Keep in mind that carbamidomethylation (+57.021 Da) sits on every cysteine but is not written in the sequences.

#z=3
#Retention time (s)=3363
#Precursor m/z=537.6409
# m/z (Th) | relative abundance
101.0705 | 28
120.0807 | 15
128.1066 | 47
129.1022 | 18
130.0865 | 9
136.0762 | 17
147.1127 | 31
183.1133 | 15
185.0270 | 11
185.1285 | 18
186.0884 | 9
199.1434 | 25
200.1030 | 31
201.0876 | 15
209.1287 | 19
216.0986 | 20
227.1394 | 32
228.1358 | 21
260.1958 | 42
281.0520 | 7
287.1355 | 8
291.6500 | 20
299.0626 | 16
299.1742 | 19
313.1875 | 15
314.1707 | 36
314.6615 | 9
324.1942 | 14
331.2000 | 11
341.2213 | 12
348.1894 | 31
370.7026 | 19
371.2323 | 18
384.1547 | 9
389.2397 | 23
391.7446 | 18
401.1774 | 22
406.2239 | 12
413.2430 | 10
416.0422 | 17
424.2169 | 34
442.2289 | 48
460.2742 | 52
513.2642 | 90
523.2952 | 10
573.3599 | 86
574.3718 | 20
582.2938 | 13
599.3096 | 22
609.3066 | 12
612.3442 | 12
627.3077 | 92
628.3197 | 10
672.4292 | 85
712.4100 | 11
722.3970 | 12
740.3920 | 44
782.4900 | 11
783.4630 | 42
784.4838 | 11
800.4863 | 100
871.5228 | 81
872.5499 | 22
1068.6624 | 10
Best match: (ac)-LASQANIAQVLAELK 0.99
Modifications: acetylation on the N-terminus
Chemical formula: C71H123N19O23
Theoretical neutral mass: 1609.9039 Da
Explained intensity: 75%
Bonds covered: 13 of 14
Precursor neutral mass: 1609.901 Da
Peak annotations: 101.07 = immonium Q, 128.11 = a1, 129.10 = y1-H2O, 130.09 = y1-NH3, 147.11 = y1, 185.13 = int(IA), 186.09 = int(AN), 199.14 = a2, 200.10 = int(QA), 201.09 = int(AE), 209.13 = b2-H2O, 216.10 = int(SQ), 227.14 = b2, 228.14 = int(NI), 260.20 = y2, 287.14 = int(ASQ), 313.19 = int(IAQ), 314.17 = b3, 371.23 = y3-H2O, 389.24 = y3, 391.74 = y7-H2O++, 401.18 = int(SQAN), 424.22 = b4-H2O, 442.23 = b4, 460.27 = y4, 513.26 = b5, 573.36 = y5, 599.31 = a6, 627.31 = b6, 672.43 = y6, 740.39 = b7, 783.46 = y7-NH3, 800.49 = y7, 871.52 = y8

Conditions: The biological material was derived from Homo sapiens. For digestion, trypsin was used. Fragmentation used: HCD.